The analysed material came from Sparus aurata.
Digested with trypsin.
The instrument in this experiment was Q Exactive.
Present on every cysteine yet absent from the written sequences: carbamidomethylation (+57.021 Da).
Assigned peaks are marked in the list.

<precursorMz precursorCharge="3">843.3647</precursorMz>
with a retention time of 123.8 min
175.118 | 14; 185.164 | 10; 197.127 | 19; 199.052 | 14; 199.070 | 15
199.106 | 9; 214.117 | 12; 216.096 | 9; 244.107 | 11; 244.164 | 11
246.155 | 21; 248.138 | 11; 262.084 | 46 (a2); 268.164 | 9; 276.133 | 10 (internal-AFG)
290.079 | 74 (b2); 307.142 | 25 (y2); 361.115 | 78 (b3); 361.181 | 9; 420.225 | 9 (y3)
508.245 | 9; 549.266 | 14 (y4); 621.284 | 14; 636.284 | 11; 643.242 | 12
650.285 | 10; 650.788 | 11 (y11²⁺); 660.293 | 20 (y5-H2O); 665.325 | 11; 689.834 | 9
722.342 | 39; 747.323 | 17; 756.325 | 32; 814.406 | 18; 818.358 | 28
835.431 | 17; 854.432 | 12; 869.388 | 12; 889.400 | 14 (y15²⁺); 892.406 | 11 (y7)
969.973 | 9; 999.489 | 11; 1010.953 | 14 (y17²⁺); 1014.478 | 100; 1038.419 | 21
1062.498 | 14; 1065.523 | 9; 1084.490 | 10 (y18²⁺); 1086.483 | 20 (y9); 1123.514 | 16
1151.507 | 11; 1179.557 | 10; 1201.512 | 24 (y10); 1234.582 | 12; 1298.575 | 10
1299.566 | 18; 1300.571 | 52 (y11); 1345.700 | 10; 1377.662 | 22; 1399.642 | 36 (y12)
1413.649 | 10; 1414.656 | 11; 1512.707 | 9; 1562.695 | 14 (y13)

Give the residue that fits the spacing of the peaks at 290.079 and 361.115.
A gap of 71.036 fits alanine (A), residue mass 71.037.

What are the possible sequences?
CEAFGWNTYVVDGHDVEELCK
Est. probability: 0.99
Looks chimeric with: FNDEHIPDSPFIVPVASPSDDAR/3 at m/z 842.40, with y1 175.118, y2 246.155, y3 361.181, b5 643.242, y7 747.323, b6 756.325, y8 818.358, y10 1014.478